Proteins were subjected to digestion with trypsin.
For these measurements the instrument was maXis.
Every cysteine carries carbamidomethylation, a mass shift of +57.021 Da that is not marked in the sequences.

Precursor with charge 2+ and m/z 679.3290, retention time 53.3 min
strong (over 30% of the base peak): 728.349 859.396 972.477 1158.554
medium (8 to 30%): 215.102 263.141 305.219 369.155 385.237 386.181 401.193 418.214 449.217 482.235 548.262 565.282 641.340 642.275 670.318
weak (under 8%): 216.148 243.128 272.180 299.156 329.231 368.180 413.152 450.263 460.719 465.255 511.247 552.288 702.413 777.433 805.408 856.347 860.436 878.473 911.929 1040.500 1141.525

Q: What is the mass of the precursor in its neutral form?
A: (m/z − 1.00728) × 2 = 1356.643 Da.

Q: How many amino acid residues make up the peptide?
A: Residues: 10.

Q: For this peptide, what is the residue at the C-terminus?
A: Arginine [R].

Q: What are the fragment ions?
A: 418.214 [y3 +WGR], 565.282 [y4 +F], 728.349 [y5 +Y], 859.396 [y6 +M], 972.477 [y7 +L], 1158.554 [y8 +W], 386.181 [b3 +QAW], 401.193 [y3-17], 548.262 [y4-17], 1141.525 [y8-17], 369.155 [b3-17], 482.235 [b4-17], 670.318 [parent-18^2+]

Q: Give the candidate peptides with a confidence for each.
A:
1) QAWLMYFWGR | 99%

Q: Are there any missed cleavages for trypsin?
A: None present.

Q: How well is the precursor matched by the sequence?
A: The expected m/z is 679.3292, making the error -0.2 ppm.

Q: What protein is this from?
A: Coiled-coil domain-containing protein SCD2 (SCD2, Q8RWD5), residues 491 to 500; it is shared, with other genes numbering 8.

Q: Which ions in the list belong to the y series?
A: y3, y4, y5, y6, y7 and y8.